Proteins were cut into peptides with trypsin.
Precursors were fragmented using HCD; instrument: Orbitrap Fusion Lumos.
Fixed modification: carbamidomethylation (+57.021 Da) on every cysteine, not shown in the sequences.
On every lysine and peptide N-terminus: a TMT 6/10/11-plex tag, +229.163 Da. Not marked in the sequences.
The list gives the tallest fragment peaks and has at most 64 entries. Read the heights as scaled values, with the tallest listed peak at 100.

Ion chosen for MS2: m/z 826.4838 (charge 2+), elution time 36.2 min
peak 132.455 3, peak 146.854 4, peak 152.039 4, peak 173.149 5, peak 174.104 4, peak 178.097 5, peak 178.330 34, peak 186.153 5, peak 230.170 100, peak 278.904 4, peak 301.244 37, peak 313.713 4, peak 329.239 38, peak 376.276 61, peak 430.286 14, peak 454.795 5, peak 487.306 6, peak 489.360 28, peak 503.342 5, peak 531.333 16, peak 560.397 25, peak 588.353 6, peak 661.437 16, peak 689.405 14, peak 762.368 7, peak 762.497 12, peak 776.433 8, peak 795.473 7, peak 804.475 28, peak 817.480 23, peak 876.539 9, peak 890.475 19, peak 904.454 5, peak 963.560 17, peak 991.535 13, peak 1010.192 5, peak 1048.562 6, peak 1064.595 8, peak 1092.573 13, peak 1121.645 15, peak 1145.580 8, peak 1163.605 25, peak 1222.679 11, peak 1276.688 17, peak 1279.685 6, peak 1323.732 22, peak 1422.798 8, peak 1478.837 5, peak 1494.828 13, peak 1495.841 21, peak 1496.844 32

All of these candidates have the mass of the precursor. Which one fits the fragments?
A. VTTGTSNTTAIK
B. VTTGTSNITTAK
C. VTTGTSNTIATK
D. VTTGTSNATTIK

Which one? A, VTTGTSNTTAIK.

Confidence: confident
Assignments:
cleaved tag: 230.17
a1: 301.24
b1: 329.24
y1: 376.28
b2: 430.29
y2: 489.36
a3: 503.34
b3: 531.33
y3: 560.40
b4: 588.35
y4: 661.44
b5: 689.41
y5: 762.50
b6: 776.43
precursor-H2O++: 817.48
y6: 876.54
b7: 890.48
y7: 963.56
b8: 991.54
y8: 1064.60
b9: 1092.57
y9: 1121.65
b10-H2O: 1145.58
b10: 1163.61
y10: 1222.68
b11: 1276.69
y11: 1323.73